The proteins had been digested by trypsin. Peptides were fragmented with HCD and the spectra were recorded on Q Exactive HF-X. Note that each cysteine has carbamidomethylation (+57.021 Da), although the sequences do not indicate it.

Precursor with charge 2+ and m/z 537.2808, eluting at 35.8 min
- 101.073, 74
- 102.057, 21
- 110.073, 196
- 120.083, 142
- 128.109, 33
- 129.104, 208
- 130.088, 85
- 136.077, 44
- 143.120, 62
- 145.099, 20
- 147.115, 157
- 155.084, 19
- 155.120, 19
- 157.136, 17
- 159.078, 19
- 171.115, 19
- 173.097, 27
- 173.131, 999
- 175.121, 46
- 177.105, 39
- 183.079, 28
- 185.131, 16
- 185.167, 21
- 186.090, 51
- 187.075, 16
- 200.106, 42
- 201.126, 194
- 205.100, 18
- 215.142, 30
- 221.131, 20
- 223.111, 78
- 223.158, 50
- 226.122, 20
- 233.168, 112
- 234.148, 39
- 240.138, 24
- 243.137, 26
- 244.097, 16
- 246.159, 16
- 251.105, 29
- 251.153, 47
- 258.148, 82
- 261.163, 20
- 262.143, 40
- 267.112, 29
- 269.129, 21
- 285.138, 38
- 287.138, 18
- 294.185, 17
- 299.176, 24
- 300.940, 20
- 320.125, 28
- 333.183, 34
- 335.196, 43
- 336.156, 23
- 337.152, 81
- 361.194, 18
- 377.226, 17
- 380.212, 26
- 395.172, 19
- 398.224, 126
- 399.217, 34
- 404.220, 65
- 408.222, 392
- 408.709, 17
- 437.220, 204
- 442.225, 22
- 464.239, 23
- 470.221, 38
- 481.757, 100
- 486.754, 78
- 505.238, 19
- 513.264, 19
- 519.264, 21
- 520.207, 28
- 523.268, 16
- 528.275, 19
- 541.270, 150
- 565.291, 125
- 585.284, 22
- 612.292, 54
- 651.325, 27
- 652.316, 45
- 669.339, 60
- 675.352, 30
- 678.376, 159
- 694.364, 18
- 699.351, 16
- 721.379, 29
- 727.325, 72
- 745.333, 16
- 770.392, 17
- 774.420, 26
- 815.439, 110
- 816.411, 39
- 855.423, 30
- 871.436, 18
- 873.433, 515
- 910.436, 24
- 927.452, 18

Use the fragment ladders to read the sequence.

The precursor's neutral mass is 1072.547 Da, given m/z 537.2808 and charge 2+.

Stepping through the y ions from the C-terminus, beginning from water plus a proton (19.018):
y1 147.115: +128.097 = K
y2 262.143: +115.028 = D
y3 333.183: +71.040 = A
y4 404.220: +71.037 = A
y6 669.339: +265.119 = a gap that may be H + Q (this step gives no order)
y7 816.411: +147.072 = F
y8 873.433: +57.022 = G
Step from the last y ion to MH+: 200.12 = a gap that may be L/I + S, or T + V (this step gives no order)

In the b series, reading runs from the N-terminus and begins at a proton (1.007):
b2 201.126: +200.119 = a gap that may be L/I + S, or T + V (this step gives no order)
b3 258.148: +57.022 = G
b 927.452: +669.304 = an unresolved gap
From the last b ion to the whole peptide (MH+ - H2O): 128.09 = K

Result: [200.119 Da]GF[265.119 Da]AADK, incomplete where a mass is shown.

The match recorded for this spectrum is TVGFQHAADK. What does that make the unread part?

The gap of 200.119 is TV, calculated 200.116.
The gap of 265.119 is QH, calculated 265.117.
Peptide mass: 1072.530 Da (calculated).

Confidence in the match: 0.99
Ions assigned: immonium Q = 101.073; immonium H = 110.073; immonium F = 120.083; y_1-H2O = 129.104; y_1-NH3 = 130.088; y_1 = 147.115; internal AD-CO = 159.078; a_2 = 173.131; internal GF-CO = 177.105; internal AD = 187.075; b_2 = 201.126; internal GF = 205.100; b_3-H2O = 240.138; b_3 = 258.148; y_2 = 262.143; y_3 = 333.183; internal HAAD = 395.172; y_4 = 404.220; y_7^2+ = 408.709; y_8^2+ = 437.220; internal GFQH = 470.221; y_9^2+ = 486.754; y_5-H2O = 523.268; precursor-H2O^2+ = 528.275; y_6-H2O = 651.325; y_6 = 669.339; y_7 = 816.411; y_8-H2O = 855.423; y_8 = 873.433; b_9 = 927.452